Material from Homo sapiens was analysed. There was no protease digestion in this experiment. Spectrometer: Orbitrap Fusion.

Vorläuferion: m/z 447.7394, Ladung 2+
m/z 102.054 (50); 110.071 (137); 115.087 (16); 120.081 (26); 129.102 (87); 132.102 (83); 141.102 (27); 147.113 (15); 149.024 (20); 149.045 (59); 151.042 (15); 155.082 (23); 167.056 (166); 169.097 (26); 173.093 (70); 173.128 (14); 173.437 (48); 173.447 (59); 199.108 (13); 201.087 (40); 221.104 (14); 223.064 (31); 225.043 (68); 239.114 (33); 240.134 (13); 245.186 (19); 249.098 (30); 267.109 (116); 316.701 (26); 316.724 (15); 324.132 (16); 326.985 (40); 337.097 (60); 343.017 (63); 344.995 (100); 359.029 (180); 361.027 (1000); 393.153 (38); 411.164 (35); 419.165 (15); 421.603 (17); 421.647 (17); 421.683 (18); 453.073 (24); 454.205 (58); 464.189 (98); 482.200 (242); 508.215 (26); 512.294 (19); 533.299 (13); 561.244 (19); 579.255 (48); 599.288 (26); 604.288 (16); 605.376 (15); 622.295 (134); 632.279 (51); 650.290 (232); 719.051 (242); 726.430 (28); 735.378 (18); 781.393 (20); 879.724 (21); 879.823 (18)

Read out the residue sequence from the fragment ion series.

Precursor neutral mass is 893.464 Da (m/z 447.7394, charge state 2+).

b-ion ladder, read starting at the N-terminus, from a single proton (1.007):
b2 267.109: +266.102 = a gap that fits E + H (order open)
b3 324.132: +57.023 = G
b4 411.164: +87.032 = S
b5 482.200: +71.036 = A
b6 579.255: +97.055 = P
b7 650.290: +71.035 = A
Step from the final b ion to the whole peptide (MH+ - H2O): 226.17 = tentatively L/I + L/I

Reading, N- to C-terminus: {266.102}GSAPA{226.17} (unresolved stretches are given as masses).

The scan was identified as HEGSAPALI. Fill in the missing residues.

266.102: HE, 266.102 by calculation
226.17: LI, 226.168 by calculation
Total: 893.461 Da calculated, 893.464 Da from the precursor.

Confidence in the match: 99%
Peaks accounted for: Imm-E (102.05) | Imm-H (110.07) | y1 (132.10) | a2 (239.11) | internal APA (240.13) | y2 (245.19) | b2-H2O (249.10) | b2 (267.11) | b3 (324.13) | b4-H2O (393.15) | b4 (411.16) | a5 (454.21) | b5-H2O (464.19) | b5 (482.20) | b6-H2O (561.24) | b6 (579.26) | a7 (622.30) | b7-H2O (632.28) | b7 (650.29)